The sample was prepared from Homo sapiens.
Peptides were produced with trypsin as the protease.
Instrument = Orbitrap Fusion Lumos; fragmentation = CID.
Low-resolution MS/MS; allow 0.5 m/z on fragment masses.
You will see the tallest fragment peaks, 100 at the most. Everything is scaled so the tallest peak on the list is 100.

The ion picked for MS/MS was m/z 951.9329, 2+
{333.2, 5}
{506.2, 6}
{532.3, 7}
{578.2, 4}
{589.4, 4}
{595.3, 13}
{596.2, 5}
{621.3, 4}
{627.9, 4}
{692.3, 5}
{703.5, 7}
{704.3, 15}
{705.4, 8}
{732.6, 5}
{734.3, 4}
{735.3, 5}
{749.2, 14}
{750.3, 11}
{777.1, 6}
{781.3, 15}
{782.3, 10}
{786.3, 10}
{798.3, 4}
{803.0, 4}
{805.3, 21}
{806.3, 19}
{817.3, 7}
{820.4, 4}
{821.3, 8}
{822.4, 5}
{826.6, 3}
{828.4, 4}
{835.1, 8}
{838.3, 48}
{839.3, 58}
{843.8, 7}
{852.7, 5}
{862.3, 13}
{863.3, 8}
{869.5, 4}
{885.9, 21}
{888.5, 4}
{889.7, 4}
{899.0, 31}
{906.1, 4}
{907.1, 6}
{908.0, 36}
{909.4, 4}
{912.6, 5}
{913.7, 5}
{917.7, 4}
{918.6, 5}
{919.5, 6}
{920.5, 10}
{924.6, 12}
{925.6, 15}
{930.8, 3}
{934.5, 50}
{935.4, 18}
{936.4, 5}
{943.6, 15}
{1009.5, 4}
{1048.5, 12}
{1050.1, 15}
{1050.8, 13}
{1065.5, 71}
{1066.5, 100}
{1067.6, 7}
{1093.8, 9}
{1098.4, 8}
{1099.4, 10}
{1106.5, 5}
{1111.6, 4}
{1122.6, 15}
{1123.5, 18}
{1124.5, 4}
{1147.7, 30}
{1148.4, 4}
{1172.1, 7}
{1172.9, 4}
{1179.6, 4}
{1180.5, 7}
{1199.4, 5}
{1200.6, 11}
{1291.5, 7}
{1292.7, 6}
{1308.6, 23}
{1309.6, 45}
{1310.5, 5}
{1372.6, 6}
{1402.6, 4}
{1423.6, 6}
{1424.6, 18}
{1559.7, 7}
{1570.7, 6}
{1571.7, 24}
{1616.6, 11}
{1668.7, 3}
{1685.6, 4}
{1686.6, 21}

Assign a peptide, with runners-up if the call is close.
  [TMT6plex]-STNGDTFLGGEDFDQA 0.99

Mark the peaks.
333.2 (y(3)), 532.3 (b(3)), 578.2 (y(5)-17), 589.4 (b(4)), 595.3 (y(5)), 596.2 (y(5) isotope), 704.3 (b(5)), 705.4 (b(5) isotope), 781.3 (y(7)), 805.3 (b(6)), 821.3 (y(8)-17), 822.4 (y(8)-17 isotope), 838.3 (y(8)), 934.5 (b(7)-18), 1048.5 (b(8)-17), 1065.5 (b(8)), 1098.4 (y(10)), 1122.6 (b(9)), 1179.6 (b(10)), 1199.4 (y(11)), 1291.5 (b(11)-17), 1308.6 (b(11)), 1423.6 (b(12)), 1570.7 (b(13)), 1668.7 (b(14)-17), 1685.6 (b(14))